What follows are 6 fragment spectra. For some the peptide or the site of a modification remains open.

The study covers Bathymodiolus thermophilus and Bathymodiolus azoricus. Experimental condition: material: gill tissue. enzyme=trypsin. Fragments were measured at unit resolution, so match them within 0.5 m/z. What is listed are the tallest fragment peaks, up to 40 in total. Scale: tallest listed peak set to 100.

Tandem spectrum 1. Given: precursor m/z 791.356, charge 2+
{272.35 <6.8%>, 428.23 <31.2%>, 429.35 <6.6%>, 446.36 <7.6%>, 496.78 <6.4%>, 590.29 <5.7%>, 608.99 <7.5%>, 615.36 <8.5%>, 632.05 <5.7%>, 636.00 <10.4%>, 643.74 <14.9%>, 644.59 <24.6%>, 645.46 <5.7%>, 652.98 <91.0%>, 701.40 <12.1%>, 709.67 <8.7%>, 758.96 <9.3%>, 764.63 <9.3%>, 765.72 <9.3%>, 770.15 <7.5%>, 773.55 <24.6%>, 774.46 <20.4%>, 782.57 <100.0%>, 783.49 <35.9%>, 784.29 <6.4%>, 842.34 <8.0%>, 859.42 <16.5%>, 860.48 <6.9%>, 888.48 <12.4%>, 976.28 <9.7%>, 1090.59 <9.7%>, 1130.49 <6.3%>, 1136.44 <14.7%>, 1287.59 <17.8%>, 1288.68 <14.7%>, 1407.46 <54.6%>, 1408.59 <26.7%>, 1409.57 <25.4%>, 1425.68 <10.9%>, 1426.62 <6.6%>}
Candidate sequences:
1. YNPTNSSWADRDR - high
Explained peaks: 428.23 = y3-H2O, 429.35 = y3-H2O M+1, 446.36 = y3, 496.78 = y8^2, 590.29 = b5, 615.36 = y5-NH3, 632.05 = y5, 643.74 = y11-H2O^2, 652.98 = y11^2, 709.67 = y12^2, 782.57 = precursor-H2O^2, 888.48 = y7-NH3, 1136.44 = b10, 1287.59 = y11-NH3, 1288.68 = y11-NH3 M+1, 1407.46 = b12, 1408.59 = b12 M+1

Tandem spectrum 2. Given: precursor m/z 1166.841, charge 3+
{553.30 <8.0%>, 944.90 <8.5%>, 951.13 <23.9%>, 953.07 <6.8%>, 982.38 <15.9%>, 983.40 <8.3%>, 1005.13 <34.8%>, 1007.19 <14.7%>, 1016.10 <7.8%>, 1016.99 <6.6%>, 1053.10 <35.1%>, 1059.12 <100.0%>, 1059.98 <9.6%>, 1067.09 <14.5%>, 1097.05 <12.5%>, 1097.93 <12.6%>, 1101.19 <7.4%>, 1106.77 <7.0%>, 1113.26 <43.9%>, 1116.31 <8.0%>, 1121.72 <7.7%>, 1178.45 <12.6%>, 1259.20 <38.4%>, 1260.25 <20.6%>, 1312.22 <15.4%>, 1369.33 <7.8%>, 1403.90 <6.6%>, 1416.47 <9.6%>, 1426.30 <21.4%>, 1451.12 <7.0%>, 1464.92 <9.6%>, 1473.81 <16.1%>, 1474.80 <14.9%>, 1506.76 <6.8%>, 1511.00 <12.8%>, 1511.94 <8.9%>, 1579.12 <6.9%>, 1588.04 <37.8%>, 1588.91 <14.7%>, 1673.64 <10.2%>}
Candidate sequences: not identified

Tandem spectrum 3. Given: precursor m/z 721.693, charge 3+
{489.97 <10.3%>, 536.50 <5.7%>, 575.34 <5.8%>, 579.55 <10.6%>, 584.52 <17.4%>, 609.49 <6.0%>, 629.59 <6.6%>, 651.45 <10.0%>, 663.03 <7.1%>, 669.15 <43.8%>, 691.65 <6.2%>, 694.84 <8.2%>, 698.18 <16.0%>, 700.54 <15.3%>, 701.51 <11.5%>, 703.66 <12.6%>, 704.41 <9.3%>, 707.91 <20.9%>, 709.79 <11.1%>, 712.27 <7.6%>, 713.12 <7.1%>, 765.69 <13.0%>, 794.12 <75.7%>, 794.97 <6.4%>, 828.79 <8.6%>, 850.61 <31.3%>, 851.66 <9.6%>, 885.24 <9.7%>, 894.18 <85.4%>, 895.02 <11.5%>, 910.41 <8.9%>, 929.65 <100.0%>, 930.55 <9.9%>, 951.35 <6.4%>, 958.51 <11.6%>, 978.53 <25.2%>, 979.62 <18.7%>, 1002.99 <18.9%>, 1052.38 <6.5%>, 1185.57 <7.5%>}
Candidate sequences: none found

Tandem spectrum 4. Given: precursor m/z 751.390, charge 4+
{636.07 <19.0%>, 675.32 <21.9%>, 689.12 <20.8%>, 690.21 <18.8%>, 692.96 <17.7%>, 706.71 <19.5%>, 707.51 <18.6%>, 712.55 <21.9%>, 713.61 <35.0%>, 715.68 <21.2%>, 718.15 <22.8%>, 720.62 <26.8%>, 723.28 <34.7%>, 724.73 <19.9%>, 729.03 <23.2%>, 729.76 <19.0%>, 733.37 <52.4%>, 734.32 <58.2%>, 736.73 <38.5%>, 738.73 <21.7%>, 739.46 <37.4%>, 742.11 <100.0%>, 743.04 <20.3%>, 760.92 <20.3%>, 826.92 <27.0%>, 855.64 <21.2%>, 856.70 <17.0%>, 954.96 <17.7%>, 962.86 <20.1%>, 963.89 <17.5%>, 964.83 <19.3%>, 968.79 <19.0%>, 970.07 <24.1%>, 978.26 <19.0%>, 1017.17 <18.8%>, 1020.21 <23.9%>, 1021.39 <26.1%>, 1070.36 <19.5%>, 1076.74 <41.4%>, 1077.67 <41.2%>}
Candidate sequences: no peptide assigned

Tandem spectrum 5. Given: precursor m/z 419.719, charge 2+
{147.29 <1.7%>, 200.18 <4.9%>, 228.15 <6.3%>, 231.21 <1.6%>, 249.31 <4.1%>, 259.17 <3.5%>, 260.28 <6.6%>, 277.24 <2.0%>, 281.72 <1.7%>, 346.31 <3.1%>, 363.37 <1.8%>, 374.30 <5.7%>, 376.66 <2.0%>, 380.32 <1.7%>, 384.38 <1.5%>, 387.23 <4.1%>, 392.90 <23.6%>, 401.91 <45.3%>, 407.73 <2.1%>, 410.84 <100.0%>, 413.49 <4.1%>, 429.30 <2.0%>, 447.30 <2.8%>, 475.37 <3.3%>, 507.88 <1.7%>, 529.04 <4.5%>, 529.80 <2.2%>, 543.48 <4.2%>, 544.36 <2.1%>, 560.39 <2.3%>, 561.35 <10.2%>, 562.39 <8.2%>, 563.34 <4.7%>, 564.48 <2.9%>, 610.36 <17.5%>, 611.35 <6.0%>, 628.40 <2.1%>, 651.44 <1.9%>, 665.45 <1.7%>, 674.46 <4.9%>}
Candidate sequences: unknown

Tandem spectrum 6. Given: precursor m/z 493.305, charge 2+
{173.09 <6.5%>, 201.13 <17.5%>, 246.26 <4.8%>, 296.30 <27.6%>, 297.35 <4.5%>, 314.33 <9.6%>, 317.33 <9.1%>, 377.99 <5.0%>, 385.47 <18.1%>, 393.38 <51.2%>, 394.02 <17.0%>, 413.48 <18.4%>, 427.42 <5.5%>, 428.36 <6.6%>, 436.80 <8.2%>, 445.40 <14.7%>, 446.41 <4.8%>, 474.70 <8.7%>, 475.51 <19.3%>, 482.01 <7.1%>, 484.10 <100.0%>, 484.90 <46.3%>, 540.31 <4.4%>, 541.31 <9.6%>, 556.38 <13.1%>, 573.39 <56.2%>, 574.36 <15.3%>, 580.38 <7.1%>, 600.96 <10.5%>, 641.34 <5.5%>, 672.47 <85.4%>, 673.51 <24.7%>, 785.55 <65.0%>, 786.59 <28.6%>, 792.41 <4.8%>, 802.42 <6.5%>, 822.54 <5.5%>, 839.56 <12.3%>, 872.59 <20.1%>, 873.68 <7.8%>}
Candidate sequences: no reliable match